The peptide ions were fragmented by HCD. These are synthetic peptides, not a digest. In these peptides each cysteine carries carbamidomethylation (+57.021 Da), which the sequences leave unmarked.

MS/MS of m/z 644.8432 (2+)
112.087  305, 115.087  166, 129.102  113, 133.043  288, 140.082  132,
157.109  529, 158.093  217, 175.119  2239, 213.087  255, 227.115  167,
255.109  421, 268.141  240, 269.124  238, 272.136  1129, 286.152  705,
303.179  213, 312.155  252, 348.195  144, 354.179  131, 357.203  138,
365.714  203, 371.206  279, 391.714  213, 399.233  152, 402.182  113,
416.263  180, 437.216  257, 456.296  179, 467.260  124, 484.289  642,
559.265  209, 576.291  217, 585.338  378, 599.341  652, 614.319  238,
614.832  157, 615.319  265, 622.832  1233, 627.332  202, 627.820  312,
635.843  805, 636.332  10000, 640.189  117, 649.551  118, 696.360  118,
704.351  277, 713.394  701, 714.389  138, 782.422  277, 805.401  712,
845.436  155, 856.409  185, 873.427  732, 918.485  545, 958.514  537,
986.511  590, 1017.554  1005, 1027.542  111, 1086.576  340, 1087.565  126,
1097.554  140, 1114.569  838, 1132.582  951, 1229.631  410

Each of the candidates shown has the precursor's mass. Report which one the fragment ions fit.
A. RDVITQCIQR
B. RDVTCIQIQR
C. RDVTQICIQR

Candidate A: RDVITQCIQR. How many b and y ions match? 19 for A, 12 for B and 15 for C.

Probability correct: 0.99
Labelled peaks:
y_1: 175.119
y_2: 303.179
y_3: 416.263
y_4: 576.291
y_5: 704.351
y_6: 805.401
y_7: 918.485
y_8: 1017.554
y_9: 1132.582
b_2: 272.136
b_3: 371.206
b_4: 484.289
b_5: 585.338
b_6: 713.394
b_6 2+: 357.203
b_7: 873.427
b_7 2+: 437.216
b_8: 986.511
b_9: 1114.569
y_1-H2O: 157.109
y_1-NH3: 158.093
y_2-NH3: 286.152
y_3-NH3: 399.233
y_4-NH3: 559.265
b_2-NH3: 255.109
b_3-NH3: 354.179
b_4-NH3: 467.260
b_6-H2O 2+: 348.195
a_4: 456.296
a_7: 845.436
a_8: 958.514
a_9: 1086.576
p-H2O 2+: 635.843
p-NH3 2+: 636.332
int. QCI: 402.182
imm. R-NH3: 112.087
imm. C(cam): 133.043